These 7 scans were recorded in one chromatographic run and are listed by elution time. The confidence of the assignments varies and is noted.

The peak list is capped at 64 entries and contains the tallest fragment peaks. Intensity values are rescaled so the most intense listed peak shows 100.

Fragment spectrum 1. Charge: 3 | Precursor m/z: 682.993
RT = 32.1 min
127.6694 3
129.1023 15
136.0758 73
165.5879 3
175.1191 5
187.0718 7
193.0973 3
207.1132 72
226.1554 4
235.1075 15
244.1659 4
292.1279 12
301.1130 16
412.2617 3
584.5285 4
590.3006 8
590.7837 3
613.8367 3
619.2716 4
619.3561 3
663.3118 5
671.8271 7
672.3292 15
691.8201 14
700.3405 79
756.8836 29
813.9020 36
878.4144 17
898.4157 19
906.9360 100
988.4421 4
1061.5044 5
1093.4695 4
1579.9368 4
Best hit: AYGENIGYSEKD[+57.0215]RFQGR - outside chance; alternatively AYGENIGYSE[+57.0215]KDRFQGR - outside chance; alternatively AYGENIGYSEK[+57.0215]DRFQGR - outside chance
The fragments leave the site open.
Labelled peaks (top candidate):
mz,ion
175.12,y1
590.30,y9 2+
671.83,y10 2+
700.34,y11 2+
756.88,y12 2+
813.90,y13 2+
878.41,y14 2+
906.94,y15 2+
235.11,b2
292.13,b3
663.31,y10-NH3 2+
691.82,y11-NH3 2+
898.42,y15-NH3 2+
207.11,a2
187.07,GE internal
301.11,GEN internal
136.08,imm Y

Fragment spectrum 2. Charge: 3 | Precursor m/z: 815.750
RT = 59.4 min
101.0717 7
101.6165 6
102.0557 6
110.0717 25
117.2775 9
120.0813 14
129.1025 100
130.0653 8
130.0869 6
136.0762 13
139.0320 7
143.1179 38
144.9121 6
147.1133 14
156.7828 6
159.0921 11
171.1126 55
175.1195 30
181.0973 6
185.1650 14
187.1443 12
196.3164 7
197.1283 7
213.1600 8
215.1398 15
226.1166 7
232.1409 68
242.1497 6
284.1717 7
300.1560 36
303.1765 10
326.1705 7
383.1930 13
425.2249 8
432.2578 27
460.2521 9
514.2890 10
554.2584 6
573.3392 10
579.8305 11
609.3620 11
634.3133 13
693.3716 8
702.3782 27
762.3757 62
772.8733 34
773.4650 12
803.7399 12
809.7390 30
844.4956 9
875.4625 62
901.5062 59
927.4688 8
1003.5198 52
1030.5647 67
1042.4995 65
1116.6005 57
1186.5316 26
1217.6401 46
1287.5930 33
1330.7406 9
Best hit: no confident match

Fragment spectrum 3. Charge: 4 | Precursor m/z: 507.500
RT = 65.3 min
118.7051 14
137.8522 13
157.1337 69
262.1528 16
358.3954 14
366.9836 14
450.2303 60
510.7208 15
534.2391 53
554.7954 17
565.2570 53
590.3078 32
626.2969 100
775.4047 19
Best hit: RQVTRGYTQENQDTSSR picked at isotope +1 - uncertain
Labelled peaks:
mz,ion
262.15,y2
450.23,y4
565.26,y5

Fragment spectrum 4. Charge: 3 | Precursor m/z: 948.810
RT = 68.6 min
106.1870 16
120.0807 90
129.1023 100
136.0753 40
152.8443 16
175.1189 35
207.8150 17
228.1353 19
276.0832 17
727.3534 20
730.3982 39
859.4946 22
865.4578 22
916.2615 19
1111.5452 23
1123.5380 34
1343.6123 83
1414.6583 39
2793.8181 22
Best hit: FKDLNLAGTAEVGLAGYFMDHTVAFR picked at isotope +1 - uncertain; alternatively FKDLN[+0.9840]LAGTAEVGLAGYFMDHTVAFR - outside chance
The 1 Da shift has two readings: isotope or deamidation.
Labelled peaks (top candidate):
mz,ion
175.12,y1
730.40,y6
1123.54,y9
1343.61,y11
1414.66,y12
228.14,LN internal
120.08,imm F
136.08,imm Y

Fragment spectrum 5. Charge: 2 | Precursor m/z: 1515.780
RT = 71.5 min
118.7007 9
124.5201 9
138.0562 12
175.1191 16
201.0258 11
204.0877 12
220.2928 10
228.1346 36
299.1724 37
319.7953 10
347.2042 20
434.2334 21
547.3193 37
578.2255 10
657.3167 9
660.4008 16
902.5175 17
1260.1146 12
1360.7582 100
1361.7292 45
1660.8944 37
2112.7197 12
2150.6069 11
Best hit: NLAVNPQGGNTGM[+15.9949]VGGSVPVFDEIILSTAR picked at isotope +1 - uncertain; alternatively NLAVNPQGGN[+0.9840]TGM[+15.9949]VGGSVPVFDEIILSTAR - outside chance
The 1 Da shift has two readings: isotope or deamidation.
Labelled peaks (top candidate):
mz,ion
175.12,y1
347.20,y3
434.23,y4
547.32,y5
660.40,y6
1360.76,y12
1660.89,y16
228.13,b2
299.17,b3

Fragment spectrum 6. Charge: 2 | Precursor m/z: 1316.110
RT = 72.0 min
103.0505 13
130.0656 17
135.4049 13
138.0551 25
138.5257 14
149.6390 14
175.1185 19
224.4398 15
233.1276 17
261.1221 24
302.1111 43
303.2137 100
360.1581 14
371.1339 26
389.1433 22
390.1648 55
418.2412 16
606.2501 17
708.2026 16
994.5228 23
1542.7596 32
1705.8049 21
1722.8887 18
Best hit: DWSFPYEYSYGLQGGMAFLDKR picked at isotope +1 - probable
Labelled peaks:
mz,ion
175.12,y1
303.21,y2
418.24,y3
994.52,y9
1542.76,y14
1705.80,y15
302.11,b2
389.14,b3
371.13,b3-H2O
233.13,PY-CO internal
261.12,PY internal
390.16,PYE internal

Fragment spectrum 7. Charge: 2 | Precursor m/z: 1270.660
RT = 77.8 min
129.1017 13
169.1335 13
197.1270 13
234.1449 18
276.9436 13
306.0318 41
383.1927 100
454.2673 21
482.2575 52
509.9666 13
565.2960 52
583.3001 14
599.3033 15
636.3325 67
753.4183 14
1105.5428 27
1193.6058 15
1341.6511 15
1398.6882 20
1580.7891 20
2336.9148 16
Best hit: [+26.0157]-LGADVTAVEFLGHVGGVGIDMEISK - uncertain
Labelled peaks:
mz,ion
234.14,y2
1105.54,y11
1341.65,y13
1398.69,y14
197.13,b2
383.19,b4
482.26,b5
583.30,b6
753.42,b8
129.10,y1-H2O
565.30,b6-H2O
636.33,b7-H2O
169.13,a2

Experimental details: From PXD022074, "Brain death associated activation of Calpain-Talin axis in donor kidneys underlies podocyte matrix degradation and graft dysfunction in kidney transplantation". This sample is of Homo sapiens origin. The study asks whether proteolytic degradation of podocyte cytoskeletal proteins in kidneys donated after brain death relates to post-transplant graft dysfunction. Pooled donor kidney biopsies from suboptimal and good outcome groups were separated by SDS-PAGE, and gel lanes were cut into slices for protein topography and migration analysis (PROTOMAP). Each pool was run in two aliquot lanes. The enzyme used for digestion was trypsin. Instrument used: Q Exactive HF.